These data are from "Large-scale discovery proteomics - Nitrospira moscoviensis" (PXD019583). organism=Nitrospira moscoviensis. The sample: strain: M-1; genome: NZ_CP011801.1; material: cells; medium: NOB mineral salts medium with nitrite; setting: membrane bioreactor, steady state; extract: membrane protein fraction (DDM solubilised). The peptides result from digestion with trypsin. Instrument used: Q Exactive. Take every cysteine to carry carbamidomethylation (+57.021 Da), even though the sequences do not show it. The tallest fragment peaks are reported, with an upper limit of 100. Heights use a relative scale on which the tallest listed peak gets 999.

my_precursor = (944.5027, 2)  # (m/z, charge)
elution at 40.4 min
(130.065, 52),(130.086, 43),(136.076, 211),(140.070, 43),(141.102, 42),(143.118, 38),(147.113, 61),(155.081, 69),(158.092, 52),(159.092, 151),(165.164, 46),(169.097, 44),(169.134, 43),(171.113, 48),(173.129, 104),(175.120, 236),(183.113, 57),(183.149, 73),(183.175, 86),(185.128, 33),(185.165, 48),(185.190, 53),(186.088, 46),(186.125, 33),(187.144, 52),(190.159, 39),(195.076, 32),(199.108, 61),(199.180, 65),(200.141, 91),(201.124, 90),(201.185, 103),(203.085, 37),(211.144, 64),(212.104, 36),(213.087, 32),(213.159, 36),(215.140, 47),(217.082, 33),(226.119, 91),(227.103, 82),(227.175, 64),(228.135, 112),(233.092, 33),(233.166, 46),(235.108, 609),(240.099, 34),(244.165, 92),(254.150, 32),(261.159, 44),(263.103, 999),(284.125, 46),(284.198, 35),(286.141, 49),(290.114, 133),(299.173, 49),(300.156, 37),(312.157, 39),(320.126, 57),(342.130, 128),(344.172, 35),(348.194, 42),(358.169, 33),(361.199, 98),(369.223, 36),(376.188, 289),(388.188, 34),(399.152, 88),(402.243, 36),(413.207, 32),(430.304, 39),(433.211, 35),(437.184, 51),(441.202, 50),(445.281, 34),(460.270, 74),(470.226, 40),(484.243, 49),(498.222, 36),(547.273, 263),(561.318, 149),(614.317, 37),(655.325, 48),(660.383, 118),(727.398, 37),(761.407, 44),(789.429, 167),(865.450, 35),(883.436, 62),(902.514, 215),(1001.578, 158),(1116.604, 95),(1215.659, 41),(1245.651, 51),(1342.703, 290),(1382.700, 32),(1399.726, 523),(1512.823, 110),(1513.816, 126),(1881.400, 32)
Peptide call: DFLLGPEDVIEVTVWR (0.99)
Elemental formula: C88H134N20O26; Precursor error: +6.9 ppm; Explained intensity: 64%; Bond coverage: 14 of 15; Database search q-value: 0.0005; Order not shown by the fragments: D1-F2
What each peak is: 263.103 [b2]; 235.108 [a2]; 1399.726 [y12]; 1342.703 [y11]; 376.188 [b3]; 175.120 [y1]; 902.514 [y7]; 789.429 [y6]; 1001.578 [y8]; 159.092 [imm. W]; 561.318 [y4]; 342.130 [int PED]; 1513.816 [y13 13C]; 660.383 [y5]; 1512.823 [y13]; 173.129 [int VT-CO]; 361.199 [y2]; 1116.604 [y9]; 201.124 [int VT]; 399.152 [int GPED]; 227.103 [int PE]; 460.270 [y3]; 155.081 [int GP]; 199.180 [int LL-CO]; 227.175 [int LL]; 199.108 [int PE-CO]; 183.113 [int VT-H2O]; 158.092 [y1-NH3]; 1245.651 [y10]; 441.202 [int PEDV]; 185.165 [int VI-CO]; 171.113 [int LG]; 284.125 [int GPE]; 233.166 [int FL-CO]; 261.159 [int FL]; 348.194 [a3]; 143.118 [int LG-CO]; 614.317 [y10-H2O++]; 213.159 [int VI]; 344.172 [y2-NH3]; 284.198 [int LLG]; 1382.700 [y12-NH3]